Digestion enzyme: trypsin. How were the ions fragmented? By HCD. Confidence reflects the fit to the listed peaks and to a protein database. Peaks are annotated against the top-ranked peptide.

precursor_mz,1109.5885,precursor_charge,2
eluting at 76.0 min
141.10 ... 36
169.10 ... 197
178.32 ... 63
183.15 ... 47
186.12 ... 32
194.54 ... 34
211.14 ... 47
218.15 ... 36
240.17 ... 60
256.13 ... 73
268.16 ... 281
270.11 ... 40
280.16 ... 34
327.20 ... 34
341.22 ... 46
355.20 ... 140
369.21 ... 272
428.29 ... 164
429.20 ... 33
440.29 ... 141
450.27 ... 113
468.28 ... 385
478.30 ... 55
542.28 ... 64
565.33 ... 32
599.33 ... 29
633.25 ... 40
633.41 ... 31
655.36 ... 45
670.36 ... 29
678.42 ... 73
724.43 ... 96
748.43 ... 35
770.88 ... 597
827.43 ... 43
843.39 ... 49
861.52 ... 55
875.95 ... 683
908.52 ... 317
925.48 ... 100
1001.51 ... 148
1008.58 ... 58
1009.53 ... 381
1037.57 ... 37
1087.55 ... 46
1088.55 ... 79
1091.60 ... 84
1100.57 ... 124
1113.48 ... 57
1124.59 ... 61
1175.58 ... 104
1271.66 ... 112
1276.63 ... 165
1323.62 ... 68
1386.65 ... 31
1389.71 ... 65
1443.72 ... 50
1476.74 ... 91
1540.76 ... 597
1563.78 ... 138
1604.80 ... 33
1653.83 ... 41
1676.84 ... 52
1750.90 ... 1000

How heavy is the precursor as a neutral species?
2217.162 Da, calculated as (m/z − 1.00728) × 2.

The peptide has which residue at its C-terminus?
Residue: lysine (K).

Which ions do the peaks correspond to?
mz,ion
218.15,y2 +AK
428.29,y4 +PI
724.43,y7 +PAQ
908.52,y9 +PS
1037.57,y10 +E
1124.59,y11 +S
1271.66,y12 +F
1443.72,y14 +GD
1540.76,y15 +P
770.88,y15++
1653.83,y16 +L
827.43,y16++
1750.90,y17 +P
875.95,y17++
925.48,y18++ +V
1009.53,y20++ +PA
369.21,b4
468.28,b5 +V
565.33,b6 +P
678.42,b7 +L
280.16,b3-H2O
450.27,b5-H2O
1389.71,b14-H2O
1476.74,b15-H2O
341.22,a4
440.29,a5
141.10,internal PA-CO
169.10,internal PA
183.15,internal PL-CO
211.14,internal PL
256.13,internal SPA
268.16,internal PAV
270.11,internal PGD
355.20,internal SPAV
478.30,internal PAVPL
633.25,internal PGDFSE

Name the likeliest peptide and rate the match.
{"LSPAVPLPGDFSEPSPAQPIAK": "99%"}

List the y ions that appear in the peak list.
y2, y4, y7, y9, y10, y11, y12, y14, y15, y16, y17, y18 and y20.